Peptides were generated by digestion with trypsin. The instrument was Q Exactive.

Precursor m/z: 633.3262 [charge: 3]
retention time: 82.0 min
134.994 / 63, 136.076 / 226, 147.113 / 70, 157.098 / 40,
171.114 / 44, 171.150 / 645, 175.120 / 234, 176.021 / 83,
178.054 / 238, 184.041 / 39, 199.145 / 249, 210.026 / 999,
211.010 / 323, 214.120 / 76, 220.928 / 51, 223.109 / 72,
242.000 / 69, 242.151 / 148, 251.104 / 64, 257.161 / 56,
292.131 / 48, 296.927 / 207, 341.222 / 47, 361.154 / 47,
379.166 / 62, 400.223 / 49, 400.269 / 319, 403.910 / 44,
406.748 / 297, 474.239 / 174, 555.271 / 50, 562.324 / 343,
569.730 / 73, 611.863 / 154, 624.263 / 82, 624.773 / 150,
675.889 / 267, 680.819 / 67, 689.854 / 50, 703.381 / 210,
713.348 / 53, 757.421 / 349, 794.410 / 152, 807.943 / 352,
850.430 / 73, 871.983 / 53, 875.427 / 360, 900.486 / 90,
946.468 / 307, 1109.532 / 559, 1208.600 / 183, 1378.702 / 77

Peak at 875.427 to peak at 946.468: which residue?
The observed gap, 71.041, agrees with the residue mass of alanine (A), 71.037.

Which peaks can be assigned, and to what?
mz,ion
175.120,y1
400.269,y3
703.381,y6
875.427,y8
946.468,y9
1109.532,y10
555.271,y10++
1208.600,y11
1378.702,y13
689.854,y13++
850.430,y16++
199.145,b2
171.150,a2
242.151,int. AGL
292.131,int. YAG
341.222,int. AGLV
379.166,int. SYAG
136.076,Imm-Y

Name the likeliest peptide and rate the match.
  VVSYAGLVYAGDTSDPKR [99%]

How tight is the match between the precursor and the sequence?
The mass error is -0.7 ppm, as the calculated m/z is 633.3267.

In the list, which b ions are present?
b2.

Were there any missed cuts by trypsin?
Cleavage was missed after K17, for a total of 1.

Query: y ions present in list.
y1, y3, y6, y8, y9, y10, y11, y13 and y16.